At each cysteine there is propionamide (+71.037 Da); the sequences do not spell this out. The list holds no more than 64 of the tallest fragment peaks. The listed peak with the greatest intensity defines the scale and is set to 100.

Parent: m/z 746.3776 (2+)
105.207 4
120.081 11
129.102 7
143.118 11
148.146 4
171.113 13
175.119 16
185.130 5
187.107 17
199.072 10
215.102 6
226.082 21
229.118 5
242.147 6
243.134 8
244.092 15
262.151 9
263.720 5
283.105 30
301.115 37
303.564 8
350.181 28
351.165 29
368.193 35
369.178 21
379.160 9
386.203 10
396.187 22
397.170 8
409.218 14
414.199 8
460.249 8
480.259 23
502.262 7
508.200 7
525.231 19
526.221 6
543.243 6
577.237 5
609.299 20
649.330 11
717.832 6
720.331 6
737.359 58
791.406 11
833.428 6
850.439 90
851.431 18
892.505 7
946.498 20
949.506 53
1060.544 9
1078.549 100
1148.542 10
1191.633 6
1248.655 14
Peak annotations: 175.12 [y1 +R] | 262.15 [y2 +S] | 409.22 [y3 +F] | 480.26 [y4 +A] | 609.30 [y5 +E] | 737.36 [y6 +Q] | 369.18 [y6(2+)] | 850.44 [y7 +L] | 949.51 [y8 +V] | 1078.55 [y9 +E] | 1191.63 [y10 +I] | 1248.66 [y11 +G] | 244.09 [b2 +EN] | 301.12 [b3 +G] | 414.20 [b4 +I] | 543.24 [b5 +E] | 720.33 [y6-17] | 1060.54 [y9-18] | 226.08 [b2-18] | 283.11 [b3-18] | 396.19 [b4-18] | 397.17 [b4-17] | 525.23 [b5-18] | 386.20 [a4] | 143.12 [GI-28 internal] | 171.11 [GI internal] | 229.12 [EV internal] | 242.15 [LQ internal] | 243.13 [IE internal] | 120.08 [imm. F]
Rank 1: ENGIEVLQEAFSR (99%)
Modified residues: none
Error: +2.8 ppm
Matched intensity: 70%
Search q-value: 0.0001
Taxon: Bos taurus
Precursor neutral mass: 1490.741 Da

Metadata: The sample under study is from Bos taurus. The sample: strain: German Holstein; material: kidney cortex and medulla; medium: total mixed ration, 15% crude protein. Cleavage enzyme: trypsin. Spectra from Q Exactive HF.